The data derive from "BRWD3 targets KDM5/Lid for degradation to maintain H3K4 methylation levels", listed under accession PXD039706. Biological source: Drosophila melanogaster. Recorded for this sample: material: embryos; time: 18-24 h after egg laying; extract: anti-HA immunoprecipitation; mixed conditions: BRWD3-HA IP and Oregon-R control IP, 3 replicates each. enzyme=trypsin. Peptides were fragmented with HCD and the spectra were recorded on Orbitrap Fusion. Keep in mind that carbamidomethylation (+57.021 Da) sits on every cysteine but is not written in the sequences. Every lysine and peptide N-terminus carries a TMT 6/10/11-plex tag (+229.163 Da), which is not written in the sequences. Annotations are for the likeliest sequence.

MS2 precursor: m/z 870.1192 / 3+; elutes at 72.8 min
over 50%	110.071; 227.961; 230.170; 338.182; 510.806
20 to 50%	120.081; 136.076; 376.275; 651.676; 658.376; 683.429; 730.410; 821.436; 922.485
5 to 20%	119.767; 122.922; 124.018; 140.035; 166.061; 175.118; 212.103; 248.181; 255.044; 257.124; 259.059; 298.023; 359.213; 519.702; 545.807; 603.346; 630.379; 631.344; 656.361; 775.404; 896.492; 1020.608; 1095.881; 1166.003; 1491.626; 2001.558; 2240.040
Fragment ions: [(175.118, "y1 +R"), (338.182, "y2 +Y"), (1020.608, "y6"), (510.806, "y6²⁺"), (359.213, "b1 +E"), (658.376, "b3 +LW"), (821.436, "b4 +Y"), (922.485, "b5 +T"), (630.379, "a3"), (683.429, "DPIK internal"), (136.076, "imm. Y"), (230.170, "tag ion")]
Suggested sequence: ELWYTPNPNEDPIKDYR (confidence 0.90)
Mods: only the fixed ones
Molecular formula: C114[13C]8H180N26[15N]2O35
Explained intensity: 43%
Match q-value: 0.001
Precursor neutral mass: 2607.336 Da